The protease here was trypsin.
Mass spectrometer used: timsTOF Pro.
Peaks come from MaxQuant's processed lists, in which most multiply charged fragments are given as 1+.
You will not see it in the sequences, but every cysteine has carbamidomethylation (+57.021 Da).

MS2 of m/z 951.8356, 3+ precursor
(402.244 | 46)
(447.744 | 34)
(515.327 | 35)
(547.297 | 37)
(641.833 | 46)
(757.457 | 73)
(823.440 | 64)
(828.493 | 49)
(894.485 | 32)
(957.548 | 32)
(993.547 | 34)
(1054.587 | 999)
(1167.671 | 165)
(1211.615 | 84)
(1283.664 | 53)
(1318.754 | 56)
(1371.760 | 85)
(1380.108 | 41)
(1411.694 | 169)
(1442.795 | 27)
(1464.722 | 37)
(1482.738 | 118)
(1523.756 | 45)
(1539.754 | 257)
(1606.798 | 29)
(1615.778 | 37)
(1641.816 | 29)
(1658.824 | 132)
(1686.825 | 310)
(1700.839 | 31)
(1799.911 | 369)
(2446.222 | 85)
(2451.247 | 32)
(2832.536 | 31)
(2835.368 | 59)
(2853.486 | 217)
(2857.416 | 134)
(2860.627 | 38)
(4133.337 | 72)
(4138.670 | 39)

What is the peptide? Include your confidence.
GHAAPILYAVW(+31.99)AEAGFLPEAELLNLR
Probability: 90%

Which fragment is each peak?
402.24 = y3; 447.74 = b9++; 515.33 = y4; 547.30 = b6; 641.83 = b12++; 757.46 = y6; 823.44 = b8; 828.49 = y7; 894.49 = b9; 957.55 = y8; 993.55 = b10; 1054.59 = y9; 1167.67 = y10; 1211.62 = b11; 1283.66 = b24++; 1371.76 = y12; 1411.69 = b13; 1442.80 = y13; 1464.72 = b14-H2O; 1482.74 = b14; 1539.75 = b15; 1658.82 = a16; 1686.83 = b16; 1799.91 = b17; 2853.49 = precursor

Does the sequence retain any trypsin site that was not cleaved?
There are none.

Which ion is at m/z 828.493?
The peak at m/z 828.493 is assigned to y7, which represents the last 7 residues (AELLNLR), charge 1+.

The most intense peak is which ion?
At m/z 1054.587: y9, corresponding to the last 9 residues (PEAELLNLR), charge 1+.